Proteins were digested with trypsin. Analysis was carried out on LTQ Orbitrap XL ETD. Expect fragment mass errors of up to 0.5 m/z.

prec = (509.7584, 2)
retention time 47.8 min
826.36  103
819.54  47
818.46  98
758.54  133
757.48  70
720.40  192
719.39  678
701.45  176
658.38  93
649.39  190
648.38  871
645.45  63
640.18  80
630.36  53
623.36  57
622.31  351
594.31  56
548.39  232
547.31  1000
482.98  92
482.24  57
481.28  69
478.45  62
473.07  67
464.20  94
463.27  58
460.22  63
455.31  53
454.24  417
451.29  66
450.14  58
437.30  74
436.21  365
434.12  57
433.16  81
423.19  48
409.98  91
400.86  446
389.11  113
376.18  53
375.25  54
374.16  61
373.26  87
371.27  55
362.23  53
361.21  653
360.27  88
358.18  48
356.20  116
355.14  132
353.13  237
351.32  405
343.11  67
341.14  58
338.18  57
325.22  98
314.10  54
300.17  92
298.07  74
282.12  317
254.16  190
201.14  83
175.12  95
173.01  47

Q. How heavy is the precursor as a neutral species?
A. (m/z − 1.00728) × 2 = 1017.502 Da.

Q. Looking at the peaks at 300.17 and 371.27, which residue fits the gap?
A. The spacing comes out at 71.10. That corresponds to alanine (A), residue mass 71.04.

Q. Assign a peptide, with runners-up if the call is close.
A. EAVATWWR
Match probability: 99%
Other candidates: none

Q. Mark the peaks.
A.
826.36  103 b7-18
819.54  47 y6 M+1
818.46  98 y6
758.54  133 ?
757.48  70 ?
720.40  192 y5 M+1
719.39  678 y5
701.45  176 ?
658.38  93 b6
649.39  190 y4 M+1
648.38  871 y4
645.45  63 ?
640.18  80 ?
630.36  53 ?
623.36  57 ?
622.31  351 ?
594.31  56 ?
548.39  232 y3 M+1
547.31  1000 y3
482.98  92 ?
482.24  57 ?
481.28  69 ?
478.45  62 ?
473.07  67 ?
464.20  94 ?
463.27  58 ?
460.22  63 ?
455.31  53 b5-18 M+1
454.24  417 b5-18
451.29  66 ?
450.14  58 ?
437.30  74 ?
436.21  365 ?
434.12  57 ?
433.16  81 ?
423.19  48 ?
409.98  91 y6^2
400.86  446 ?
389.11  113 ?
376.18  53 ?
375.25  54 ?
374.16  61 ?
373.26  87 ?
371.27  55 b4
362.23  53 y2 M+1
361.21  653 y2
360.27  88 y5^2
358.18  48 ?
356.20  116 ?
355.14  132 ?
353.13  237 b4-18
351.32  405 ?
343.11  67 ?
341.14  58 ?
338.18  57 ?
325.22  98 ?
314.10  54 ?
300.17  92 b3
298.07  74 ?
282.12  317 b3-18
254.16  190 ?
201.14  83 b2
175.12  95 y1
173.01  47 ?

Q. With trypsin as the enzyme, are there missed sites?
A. None present.

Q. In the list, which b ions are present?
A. b2, b3, b4 and b6.

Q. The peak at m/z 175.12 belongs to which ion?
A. m/z 175.12 is labelled y1, which refers to the last residue (R), charge 1+.